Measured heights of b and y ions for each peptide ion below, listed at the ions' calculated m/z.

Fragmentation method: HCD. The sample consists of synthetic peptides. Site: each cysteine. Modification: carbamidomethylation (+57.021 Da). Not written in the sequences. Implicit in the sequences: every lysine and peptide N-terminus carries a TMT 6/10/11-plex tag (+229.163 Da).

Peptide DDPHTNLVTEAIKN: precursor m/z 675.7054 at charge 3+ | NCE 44
345.20[160] "b1"
347.67[80] "b4^2+"
398.20[40] "b5^2+"
455.22[50] "b6^2+"
460.22[999] "b2"
490.32[100] "y2"
511.76[20] "b7^2+"
557.28[130] "b3"
603.40[30] "y3"
674.44[30] "y4"
694.34[20] "b4"
803.48[10] "y5"
904.53[20] "y6"

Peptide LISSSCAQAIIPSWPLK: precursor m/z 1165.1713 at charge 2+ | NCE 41
343.25[769] "b1"
376.28[639] "y1"
456.34[440] "b2"
489.36[130] "y2"
543.37[220] "b3"
586.41[999] "y3"
630.40[160] "b4"
717.43[160] "b5"
772.49[140] "y4"
850.47[90] "y13^2+"
859.52[50] "y5"
877.47[240] "b6"
948.50[140] "b7"
956.58[230] "y6"
1076.56[250] "b8"
1147.60[190] "b9"
1260.68[60] "b10"

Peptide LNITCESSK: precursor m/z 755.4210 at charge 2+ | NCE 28
343.25[999] "b1"
376.28[320] "y1"
457.30[709] "b2"
463.31[270] "y2"
550.34[629] "y3"
570.38[729] "b3"
671.43[350] "b4"
679.38[250] "y4"
831.46[90] "b5"
839.41[390] "y5"
940.46[659] "y6"
960.50[290] "b6"
1047.53[80] "b7"
1053.54[190] "y7"
1134.57[120] "b8"
1167.59[500] "y8"

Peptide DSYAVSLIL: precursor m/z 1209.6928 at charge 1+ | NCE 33
345.20[160] "b1"
432.23[180] "b2"
595.29[400] "b3"
666.33[999] "b4"
765.40[789] "b5"
852.43[849] "b6"
965.51[500] "b7"
1078.60[340] "b8"

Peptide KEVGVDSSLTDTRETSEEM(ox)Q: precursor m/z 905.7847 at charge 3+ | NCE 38
147.08[190] "y1"
294.11[90] "y2"
294.22[40] "b1^2+"
358.74[330] "b2^2+"
408.27[140] "b3^2+"
436.78[260] "b4^2+"
486.32[130] "b5^2+"
543.83[999] "b6^2+"
587.35[200] "b7^2+"
587.43[50] "b1"
630.86[330] "b8^2+"
687.41[130] "b9^2+"
716.47[80] "b2"
737.93[60] "b10^2+"
795.44[370] "b11^2+"
815.54[50] "b3"
845.97[20] "b12^2+"
872.56[40] "b4"
924.02[20] "b13^2+"
971.63[30] "b5"
1039.06[20] "b15^2+"
1082.58[20] "b16^2+"
1086.66[110] "b6"
1126.47[60] "y9"
1147.10[90] "b17^2+"
1211.62[160] "b18^2+"
1260.72[30] "b8"
1342.54[20] "y11"
1589.88[30] "b11"

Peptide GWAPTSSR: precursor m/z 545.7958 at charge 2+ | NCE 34
175.12[569] "y1"
262.15[70] "y2"
287.19[240] "b1"
349.18[40] "y3"
450.23[30] "y4"
473.27[320] "b2"
544.31[999] "b3"
547.28[360] "y5"
618.32[220] "y6"
641.36[20] "b4"
742.41[220] "b5"
804.40[140] "y7"
829.44[170] "b6"
916.47[160] "b7"

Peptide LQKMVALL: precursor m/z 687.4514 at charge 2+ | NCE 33
245.19[20] "y2"
343.25[90] "b1"
415.29[20] "y4"
471.31[30] "b2"
480.31[210] "b4^2+"
529.84[589] "b5^2+"
565.36[999] "b6^2+"
621.90[809] "b7^2+"
903.59[20] "y6"
1031.65[30] "y7"
1058.68[10] "b5"
1129.72[10] "b6"